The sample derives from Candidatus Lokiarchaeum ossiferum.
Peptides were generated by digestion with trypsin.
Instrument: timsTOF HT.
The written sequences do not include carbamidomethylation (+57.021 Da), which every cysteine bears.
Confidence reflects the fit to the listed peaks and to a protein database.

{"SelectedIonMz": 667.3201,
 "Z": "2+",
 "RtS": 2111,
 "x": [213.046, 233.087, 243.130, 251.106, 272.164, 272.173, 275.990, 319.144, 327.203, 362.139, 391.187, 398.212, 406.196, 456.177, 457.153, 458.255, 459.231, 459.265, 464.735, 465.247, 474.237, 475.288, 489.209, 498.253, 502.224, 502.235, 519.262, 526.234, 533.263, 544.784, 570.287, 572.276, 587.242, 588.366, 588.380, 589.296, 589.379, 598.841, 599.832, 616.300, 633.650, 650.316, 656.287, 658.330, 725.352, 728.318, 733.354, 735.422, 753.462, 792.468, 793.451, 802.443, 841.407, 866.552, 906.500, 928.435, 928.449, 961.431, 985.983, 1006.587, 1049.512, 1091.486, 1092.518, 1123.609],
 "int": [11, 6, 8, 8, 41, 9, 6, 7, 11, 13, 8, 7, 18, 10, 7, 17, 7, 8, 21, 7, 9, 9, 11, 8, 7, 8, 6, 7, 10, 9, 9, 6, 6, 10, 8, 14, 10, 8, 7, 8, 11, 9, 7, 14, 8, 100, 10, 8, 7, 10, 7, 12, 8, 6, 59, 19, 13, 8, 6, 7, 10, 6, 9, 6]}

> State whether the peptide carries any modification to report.
Nope.

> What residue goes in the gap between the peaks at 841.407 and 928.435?
With a residue mass of 87.032, serine (S) matches the gap of 87.028.

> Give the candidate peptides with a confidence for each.
IEYSLPEDDPR
Estimated confidence: 99%
Competing matches: n/a

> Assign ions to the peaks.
{"y6": 728.318, "y8": 928.435, "b3": 406.196, "y2": 272.173, "b2": 243.130, "y7": 841.407, "y4": 502.224, "int. PEDD": 457.153, "y9": 1091.486}

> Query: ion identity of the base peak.
m/z 728.318 is identified as y6, representing the last 6 residues (PEDDPR), charge 1+.